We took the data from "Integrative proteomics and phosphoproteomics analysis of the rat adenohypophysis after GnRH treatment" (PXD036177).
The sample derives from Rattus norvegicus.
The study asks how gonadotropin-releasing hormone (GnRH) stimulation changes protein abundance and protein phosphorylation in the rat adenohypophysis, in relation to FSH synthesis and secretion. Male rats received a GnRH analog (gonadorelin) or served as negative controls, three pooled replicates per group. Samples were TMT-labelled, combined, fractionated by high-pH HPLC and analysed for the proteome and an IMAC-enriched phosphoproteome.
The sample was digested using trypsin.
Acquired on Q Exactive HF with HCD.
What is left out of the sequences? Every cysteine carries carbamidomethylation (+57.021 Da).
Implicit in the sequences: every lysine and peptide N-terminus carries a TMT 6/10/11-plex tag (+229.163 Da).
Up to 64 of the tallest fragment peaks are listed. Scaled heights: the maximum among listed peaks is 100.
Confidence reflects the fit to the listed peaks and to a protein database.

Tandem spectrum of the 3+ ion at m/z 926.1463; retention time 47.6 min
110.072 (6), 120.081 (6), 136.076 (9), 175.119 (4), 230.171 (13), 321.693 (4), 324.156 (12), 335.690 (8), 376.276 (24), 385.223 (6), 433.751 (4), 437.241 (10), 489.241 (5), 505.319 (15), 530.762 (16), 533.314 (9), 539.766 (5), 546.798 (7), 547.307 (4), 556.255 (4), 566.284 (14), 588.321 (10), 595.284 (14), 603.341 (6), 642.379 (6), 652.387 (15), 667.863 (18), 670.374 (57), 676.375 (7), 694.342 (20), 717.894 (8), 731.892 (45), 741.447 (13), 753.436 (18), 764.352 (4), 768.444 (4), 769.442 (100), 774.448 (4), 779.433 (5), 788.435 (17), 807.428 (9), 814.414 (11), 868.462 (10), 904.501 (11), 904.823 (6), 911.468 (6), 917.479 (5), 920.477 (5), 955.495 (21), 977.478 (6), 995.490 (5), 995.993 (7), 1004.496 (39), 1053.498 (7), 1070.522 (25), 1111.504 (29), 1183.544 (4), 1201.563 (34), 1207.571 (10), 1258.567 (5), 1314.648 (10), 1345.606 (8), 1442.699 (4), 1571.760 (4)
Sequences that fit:
1. TTTHVPPELEQIMDSDTFEK (confidence 0.99)
Modified residues: only the fixed ones | Chemical formula: C116[13C]8H196N26[15N]2O41S | Intensity explained: 75% | Cleavages seen: 16 of 19 | From protein: CAAX prenyl protease (Zmpste24, A6IS04) | Neutral mass: 2775.417 Da | Stretches of unproven order: T1-T3, P7-E8
Identified fragments: 376.276: y1 | 505.319: y2 | 652.387: y3 | 753.436: y4 | 868.462: y5 | 955.495: y6 | 1070.522: y7 | 1201.563: y8 | 1314.648: y9 | 1442.699: y10 | 1571.760: y11 | 1004.496: y15²⁺ | 533.314: b3 | 670.374: b4 | 335.690: b4²⁺ | 769.442: b5 | 385.223: b5²⁺ | 433.751: b6²⁺ | 546.798: b8²⁺ | 603.341: b9²⁺ | 667.863: b10²⁺ | 731.892: b11²⁺ | 788.435: b12²⁺ | 911.468: b14²⁺ | 1053.498: y7-NH3 | 1183.544: y8-H2O | 995.490: y15-H2O²⁺ | 779.433: b12-H2O²⁺ | 642.379: a4 | 741.447: a5 | 324.156: internal-PPE | 437.241: internal-PPEL | 566.284: internal-PPELE | 694.342: internal-PPELEQ | 110.072: immonium H | 120.081: immonium F | 230.171: cleaved tag | 995.993: y15-H2O²⁺ isotope